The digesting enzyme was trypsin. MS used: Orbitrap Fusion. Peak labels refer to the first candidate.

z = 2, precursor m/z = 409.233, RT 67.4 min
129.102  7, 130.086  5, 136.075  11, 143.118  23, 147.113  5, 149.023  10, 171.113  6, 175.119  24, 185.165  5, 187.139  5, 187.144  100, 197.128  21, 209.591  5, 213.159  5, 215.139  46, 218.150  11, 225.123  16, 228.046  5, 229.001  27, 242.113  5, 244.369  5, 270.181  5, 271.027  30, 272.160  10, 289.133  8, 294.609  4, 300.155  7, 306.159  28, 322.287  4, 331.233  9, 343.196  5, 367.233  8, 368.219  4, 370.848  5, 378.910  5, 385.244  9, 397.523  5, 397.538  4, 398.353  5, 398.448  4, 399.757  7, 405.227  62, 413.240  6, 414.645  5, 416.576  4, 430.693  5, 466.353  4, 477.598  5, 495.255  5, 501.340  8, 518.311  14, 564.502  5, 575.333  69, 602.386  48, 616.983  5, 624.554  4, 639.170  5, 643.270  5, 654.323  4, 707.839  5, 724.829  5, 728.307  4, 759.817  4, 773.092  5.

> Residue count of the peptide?
Its length is 7 residues.

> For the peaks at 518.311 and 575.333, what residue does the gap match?
Taking the difference yields 57.022, in agreement with glycine (G), residue mass 57.021.

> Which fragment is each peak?
175.12 y1; 306.16 y2; 405.23 y3; 518.31 y4; 575.33 y5; 300.16 b3; 413.24 b4; 289.13 y2-NH3; 225.12 b2-H2O; 215.14 a2; 272.16 a3; 385.24 a4; 270.18 internal GLV

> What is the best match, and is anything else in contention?
ELGLVMR
Match confidence: high

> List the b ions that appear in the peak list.
b3 and b4.

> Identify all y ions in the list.
y1, y2, y3, y4 and y5.

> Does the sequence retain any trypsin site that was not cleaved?
None present.

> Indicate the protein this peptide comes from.
EF-hand domain-containing protein (CHLRE_03g178350v5, A0A2K3DXK0), residues 39 to 45.